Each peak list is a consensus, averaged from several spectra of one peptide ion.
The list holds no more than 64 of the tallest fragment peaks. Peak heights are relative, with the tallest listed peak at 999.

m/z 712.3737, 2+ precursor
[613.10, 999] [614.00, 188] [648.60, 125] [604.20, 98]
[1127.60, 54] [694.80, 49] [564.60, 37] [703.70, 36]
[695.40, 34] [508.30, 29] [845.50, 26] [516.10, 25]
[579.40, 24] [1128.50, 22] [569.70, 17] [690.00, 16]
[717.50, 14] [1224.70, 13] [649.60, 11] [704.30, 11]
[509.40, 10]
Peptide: GAAPPGQKGQANATR, probability 0.90
Calculated mass: 1422.7328 Da
Protein's organism: Homo sapiens
Identified fragments: 516.10 (y10 2+); 564.60 (y11 2+); 579.40 (b7); 604.20 (y12-H2O 2+); 613.10 (y12 2+); 648.60 (y13 2+); 845.50 (y8); 1127.60 (y11); 1128.50 (y11 M+1); 1224.70 (y12)

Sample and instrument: The sample was obtained from Homo sapiens. The fragments were produced by CID. Fragments were measured at unit resolution, so match them within 0.5 m/z.